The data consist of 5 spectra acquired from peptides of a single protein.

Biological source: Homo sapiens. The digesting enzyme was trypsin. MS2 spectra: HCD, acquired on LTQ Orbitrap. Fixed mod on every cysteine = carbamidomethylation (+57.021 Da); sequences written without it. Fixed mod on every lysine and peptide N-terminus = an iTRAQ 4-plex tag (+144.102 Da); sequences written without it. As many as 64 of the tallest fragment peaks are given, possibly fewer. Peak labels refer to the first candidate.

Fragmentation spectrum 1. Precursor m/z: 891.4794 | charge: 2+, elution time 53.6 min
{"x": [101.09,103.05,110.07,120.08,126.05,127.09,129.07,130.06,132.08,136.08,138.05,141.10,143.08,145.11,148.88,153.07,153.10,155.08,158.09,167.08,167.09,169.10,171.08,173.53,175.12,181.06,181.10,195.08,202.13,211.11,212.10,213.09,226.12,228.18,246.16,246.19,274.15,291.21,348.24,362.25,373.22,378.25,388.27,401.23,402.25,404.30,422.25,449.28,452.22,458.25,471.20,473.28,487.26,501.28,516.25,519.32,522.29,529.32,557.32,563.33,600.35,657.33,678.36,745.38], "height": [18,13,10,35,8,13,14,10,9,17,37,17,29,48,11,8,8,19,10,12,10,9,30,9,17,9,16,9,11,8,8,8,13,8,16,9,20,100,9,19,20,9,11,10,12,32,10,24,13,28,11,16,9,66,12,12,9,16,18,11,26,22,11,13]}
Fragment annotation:
m/z 120.08: immonium F
m/z 145.11: whole tag
m/z 246.16: a_1
m/z 274.15: b_1
m/z 291.21: y_1
m/z 362.25: y_2
m/z 373.22: b_2
m/z 449.28: y_3
m/z 473.28: a_3
m/z 501.28: b_3
m/z 563.33: y_4
m/z 600.35: b_4
Interpretation: EVQVFEITENSAK [0.99]

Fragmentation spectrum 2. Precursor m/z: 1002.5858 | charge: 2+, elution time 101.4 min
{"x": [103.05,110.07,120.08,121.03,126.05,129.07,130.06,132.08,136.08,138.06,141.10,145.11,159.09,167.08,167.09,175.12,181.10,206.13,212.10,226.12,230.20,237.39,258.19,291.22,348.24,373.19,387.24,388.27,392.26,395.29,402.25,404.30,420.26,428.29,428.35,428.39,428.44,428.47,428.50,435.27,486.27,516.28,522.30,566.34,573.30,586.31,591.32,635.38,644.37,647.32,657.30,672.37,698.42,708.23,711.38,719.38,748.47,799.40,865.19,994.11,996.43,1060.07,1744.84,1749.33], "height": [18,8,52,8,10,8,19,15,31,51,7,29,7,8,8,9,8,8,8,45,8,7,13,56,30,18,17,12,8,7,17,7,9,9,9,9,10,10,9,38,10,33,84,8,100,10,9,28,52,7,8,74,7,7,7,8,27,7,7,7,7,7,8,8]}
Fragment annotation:
m/z 120.08: immonium F
m/z 145.11: whole tag
m/z 226.12: internal PQ
m/z 230.20: a_1
m/z 258.19: b_1
m/z 291.22: y_1
m/z 348.24: y_2
m/z 373.19: internal PQF
m/z 387.24: b_2
m/z 435.27: y_3
m/z 486.27: internal PQFL
m/z 516.28: b_3
m/z 522.30: y_4
m/z 573.30: b_4
m/z 635.38: y_5
m/z 644.37: a_5
m/z 672.37: b_5
m/z 698.42: internal PQFLVL
m/z 748.47: y_6
Interpretation: IEEGVPQFLVLISSGK [0.99]

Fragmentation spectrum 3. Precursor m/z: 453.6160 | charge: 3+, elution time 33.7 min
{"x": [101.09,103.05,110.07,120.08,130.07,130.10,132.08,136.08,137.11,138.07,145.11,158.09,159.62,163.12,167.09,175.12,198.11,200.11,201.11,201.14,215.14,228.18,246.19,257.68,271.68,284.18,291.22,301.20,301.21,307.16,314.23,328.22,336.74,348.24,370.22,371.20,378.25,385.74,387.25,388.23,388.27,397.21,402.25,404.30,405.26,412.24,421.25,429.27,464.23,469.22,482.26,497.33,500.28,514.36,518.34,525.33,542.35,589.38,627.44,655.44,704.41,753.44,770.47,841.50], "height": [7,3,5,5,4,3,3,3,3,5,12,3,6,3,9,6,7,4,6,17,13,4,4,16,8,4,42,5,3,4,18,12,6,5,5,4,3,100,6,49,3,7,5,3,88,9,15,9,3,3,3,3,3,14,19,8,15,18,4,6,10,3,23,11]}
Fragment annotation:
m/z 145.11: whole tag
m/z 215.14: b_2++
m/z 271.68: b_3++
m/z 291.22: y_1
m/z 301.21: b_1
m/z 328.22: b_4++
m/z 385.74: b_5++
m/z 387.25: y_2-H2O
m/z 388.23: y_2-NH3
m/z 405.26: y_2
m/z 412.24: b_2-NH3
m/z 421.25: b_6++
m/z 429.27: b_2
m/z 514.36: a_3
m/z 518.34: y_3
m/z 525.33: b_3-NH3
m/z 542.35: b_3
m/z 589.38: y_4
m/z 627.44: a_4
m/z 655.44: b_4
m/z 704.41: y_5
m/z 753.44: b_5-NH3
m/z 770.47: b_5
m/z 841.50: b_6
Interpretation: RQIIDAINK [0.99]

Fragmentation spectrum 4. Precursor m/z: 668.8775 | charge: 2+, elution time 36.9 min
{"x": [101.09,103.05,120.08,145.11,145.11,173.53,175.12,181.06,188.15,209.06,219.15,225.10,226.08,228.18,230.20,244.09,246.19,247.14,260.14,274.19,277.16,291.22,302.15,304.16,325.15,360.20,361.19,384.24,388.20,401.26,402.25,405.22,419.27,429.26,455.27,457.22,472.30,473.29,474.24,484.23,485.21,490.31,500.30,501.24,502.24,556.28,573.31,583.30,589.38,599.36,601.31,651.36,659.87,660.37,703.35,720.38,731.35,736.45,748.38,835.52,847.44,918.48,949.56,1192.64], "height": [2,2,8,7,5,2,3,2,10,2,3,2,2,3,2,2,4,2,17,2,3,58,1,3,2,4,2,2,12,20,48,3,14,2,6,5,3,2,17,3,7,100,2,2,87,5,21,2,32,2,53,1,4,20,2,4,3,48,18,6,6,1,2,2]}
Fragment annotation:
m/z 120.08: immonium F
m/z 219.15: internal VF-CO
m/z 247.14: internal VF
m/z 260.14: b_1
m/z 274.19: y_1-NH3
m/z 291.22: y_1
m/z 360.20: a_2
m/z 361.19: internal NVF
m/z 388.20: b_2
m/z 401.26: y_2-H2O
m/z 402.25: y_2-NH3
m/z 419.27: y_2
m/z 472.30: y_3-H2O
m/z 473.29: y_3-NH3
m/z 474.24: a_3
m/z 484.23: b_3-H2O
m/z 485.21: b_3-NH3
m/z 490.31: y_3
m/z 502.24: b_3
m/z 573.31: a_4
m/z 583.30: b_4-H2O
m/z 589.38: y_4
m/z 601.31: b_4
m/z 659.87: parent-H2O++
m/z 660.37: parent-NH3++
m/z 720.38: a_5
m/z 731.35: b_5-NH3
m/z 736.45: y_5
m/z 748.38: b_5
m/z 835.52: y_6
m/z 847.44: b_6
m/z 918.48: b_7
m/z 949.56: y_7
Interpretation: DQNVFVAQK [0.99]

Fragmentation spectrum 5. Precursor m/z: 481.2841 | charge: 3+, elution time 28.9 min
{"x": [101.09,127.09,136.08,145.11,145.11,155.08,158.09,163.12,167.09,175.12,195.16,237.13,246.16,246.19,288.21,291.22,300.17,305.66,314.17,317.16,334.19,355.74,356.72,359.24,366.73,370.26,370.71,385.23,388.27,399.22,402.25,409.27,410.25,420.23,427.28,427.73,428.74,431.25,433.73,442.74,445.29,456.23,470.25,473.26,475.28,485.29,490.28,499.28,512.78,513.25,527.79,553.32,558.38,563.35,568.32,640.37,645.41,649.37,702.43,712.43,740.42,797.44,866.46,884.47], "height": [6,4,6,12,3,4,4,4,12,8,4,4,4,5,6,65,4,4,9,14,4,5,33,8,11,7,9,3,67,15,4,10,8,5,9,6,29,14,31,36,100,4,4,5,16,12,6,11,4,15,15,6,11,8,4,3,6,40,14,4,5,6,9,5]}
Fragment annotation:
m/z 127.09: internal GP-CO
m/z 155.08: internal GP
m/z 237.13: b_3++
m/z 291.22: y_1
m/z 305.66: b_5-NH3++
m/z 314.17: b_5++
m/z 317.16: b_2
m/z 370.26: y_2-H2O
m/z 370.71: b_6++
m/z 388.27: y_2
m/z 399.22: b_7++
m/z 427.28: y_3-H2O
m/z 433.73: b_8-H2O++
m/z 442.74: b_8++
m/z 445.29: y_3
m/z 456.23: b_3-NH3
m/z 473.26: b_3
m/z 475.28: parent-H2O+++
m/z 490.28: b_9-H2O++
m/z 499.28: b_9++
m/z 513.25: b_4-NH3
m/z 527.79: b_10++
m/z 558.38: y_4
m/z 563.35: y_10++
m/z 645.41: y_5
m/z 702.43: y_6
m/z 712.43: a_6
m/z 740.42: b_6
m/z 797.44: b_7
m/z 866.46: b_8-H2O
m/z 884.47: b_8
Interpretation: GDRGPIGSIGPK [0.99]

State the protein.
Collagen alpha-3(VI) chain (COL6A3, P12111).